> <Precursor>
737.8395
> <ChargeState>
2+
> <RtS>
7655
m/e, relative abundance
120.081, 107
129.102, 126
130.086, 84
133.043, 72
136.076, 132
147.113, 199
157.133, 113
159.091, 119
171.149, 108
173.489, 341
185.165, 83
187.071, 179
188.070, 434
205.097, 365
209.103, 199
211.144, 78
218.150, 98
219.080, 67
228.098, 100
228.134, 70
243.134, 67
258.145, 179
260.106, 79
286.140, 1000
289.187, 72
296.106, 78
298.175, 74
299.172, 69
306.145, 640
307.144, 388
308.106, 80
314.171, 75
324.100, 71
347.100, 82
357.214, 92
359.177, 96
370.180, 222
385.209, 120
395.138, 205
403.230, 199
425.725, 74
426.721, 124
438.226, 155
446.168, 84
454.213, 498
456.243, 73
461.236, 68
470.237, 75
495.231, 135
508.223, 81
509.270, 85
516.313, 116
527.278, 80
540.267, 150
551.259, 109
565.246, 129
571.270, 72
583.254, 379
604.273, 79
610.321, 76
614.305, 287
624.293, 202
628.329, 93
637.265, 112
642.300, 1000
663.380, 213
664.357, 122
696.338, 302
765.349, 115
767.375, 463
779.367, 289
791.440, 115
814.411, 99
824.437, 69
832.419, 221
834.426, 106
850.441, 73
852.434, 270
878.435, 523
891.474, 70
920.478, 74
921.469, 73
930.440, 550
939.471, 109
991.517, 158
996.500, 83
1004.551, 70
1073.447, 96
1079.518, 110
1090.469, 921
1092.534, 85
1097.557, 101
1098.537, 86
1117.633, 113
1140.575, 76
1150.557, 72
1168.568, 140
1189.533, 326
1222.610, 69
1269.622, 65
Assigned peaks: y1+ at 147.113, y2+ at 307.144, y3+ at 454.213, y4+ at 583.254, y5+ at 696.338, y6+ at 767.375, y7+ at 930.440, y8+ at 1090.469, y9+ at 1189.533, b2+ at 187.071, b3+ at 286.140, b4+ at 385.209, y1-H2O+ at 129.102, y1-NH3+ at 130.086, y4-H2O+ at 565.246, y8-NH3+ at 1073.447, a3+ at 258.145, a4+ at 357.214, internal DVV at 314.171, internal VVC[Carbamidomethyl] at 359.177, internal C[Carbamidomethyl]YA at 395.138, internal ALEF at 461.236, internal C[Carbamidomethyl]YAL at 508.223, Imm-F at 120.081, Imm-C(cam) at 133.043, Imm-Y at 136.076
Putative IDs:
1) ADVVC[Carbamidomethyl]YALEFC[Carbamidomethyl]K, probability 99%
Observed mass: 1473.664 Da

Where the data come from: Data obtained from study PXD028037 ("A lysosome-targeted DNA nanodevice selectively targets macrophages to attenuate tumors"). Species: Mus musculus. Digestion of the proteins employed trypsin. Peptides were fragmented with HCD and the spectra were recorded on Orbitrap Fusion Lumos.